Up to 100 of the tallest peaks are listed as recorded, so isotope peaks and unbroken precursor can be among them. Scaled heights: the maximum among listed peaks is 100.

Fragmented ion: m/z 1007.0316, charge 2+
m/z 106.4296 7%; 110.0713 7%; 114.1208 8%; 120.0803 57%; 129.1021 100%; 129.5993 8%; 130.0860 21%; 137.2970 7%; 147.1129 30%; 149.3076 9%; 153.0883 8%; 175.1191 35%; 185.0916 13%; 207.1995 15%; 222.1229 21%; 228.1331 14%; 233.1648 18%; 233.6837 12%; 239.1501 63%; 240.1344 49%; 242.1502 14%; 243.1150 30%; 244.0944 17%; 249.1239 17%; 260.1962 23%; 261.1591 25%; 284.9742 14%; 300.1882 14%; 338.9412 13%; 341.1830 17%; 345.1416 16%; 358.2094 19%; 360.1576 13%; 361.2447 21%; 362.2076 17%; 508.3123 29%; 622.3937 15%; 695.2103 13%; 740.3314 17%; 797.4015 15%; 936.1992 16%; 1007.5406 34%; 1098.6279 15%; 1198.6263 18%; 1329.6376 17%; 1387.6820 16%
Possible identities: {"QKTTENLDDVTFLFTLK": 0.90}
Mods: none | Cleavages seen: 6 of 16 | Measured neutral mass: 2012.049 Da | Order not fixed by the main ion series: Q1-T3, T4-L7, D8-L13
Peak identities:
- y1, 147.1129
- y2, 260.1962
- y3, 361.2447
- y4, 508.3123
- y10, 1198.6263
- b3, 358.2094
- y1-H2O, 129.1021
- y1-NH3, 130.0860
- b2-H2O, 239.1501
- b2-NH3, 240.1344
- b3-NH3, 341.1830
- int TEN, 345.1416
- int TFL, 362.2076
- imm(F), 120.0803

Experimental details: Recorded for this sample: run type: standard. Spectra were acquired by HCD fragmentation. The peptides are synthetic standards.